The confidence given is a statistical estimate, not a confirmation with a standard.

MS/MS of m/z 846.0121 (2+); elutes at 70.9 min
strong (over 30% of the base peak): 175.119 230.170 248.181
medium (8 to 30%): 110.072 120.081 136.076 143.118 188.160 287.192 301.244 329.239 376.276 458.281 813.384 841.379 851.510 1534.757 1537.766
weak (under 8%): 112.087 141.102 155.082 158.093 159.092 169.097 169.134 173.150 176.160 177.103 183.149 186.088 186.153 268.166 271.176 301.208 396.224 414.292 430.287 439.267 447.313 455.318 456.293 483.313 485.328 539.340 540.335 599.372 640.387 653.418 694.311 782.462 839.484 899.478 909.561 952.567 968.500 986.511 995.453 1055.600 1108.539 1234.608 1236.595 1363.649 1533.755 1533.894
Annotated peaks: {"136.076": "Y immonium", "230.170": "intact tag", "287.192": "b1", "376.276": "y1", "455.318": "a3", "483.313": "b3", "539.340": "y2", "540.335": "b4", "640.387": "y3", "653.418": "b5", "782.462": "b6", "839.484": "b7", "909.561": "y6", "952.567": "b8"}
Match: (+229.16)-GPVGLEGLVTYK(+229.16)
Conf.: high
Calculated monoisotopic mass: 1690.0071 Da; Intensity explained: 32%; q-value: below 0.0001; Source protein: Gamma-glutamyl phosphate reductase (proA, Q31KX4); Taxon: Synechococcus elongatus; Order taken from the database: P2-V3

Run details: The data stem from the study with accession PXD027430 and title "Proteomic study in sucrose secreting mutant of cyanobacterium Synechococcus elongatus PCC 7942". The sample was obtained from Synechococcus elongatus PCC 7942 = FACHB-805. The sample: strain: PCC 7942. The protease here was trypsin. Instrument: Q Exactive HF.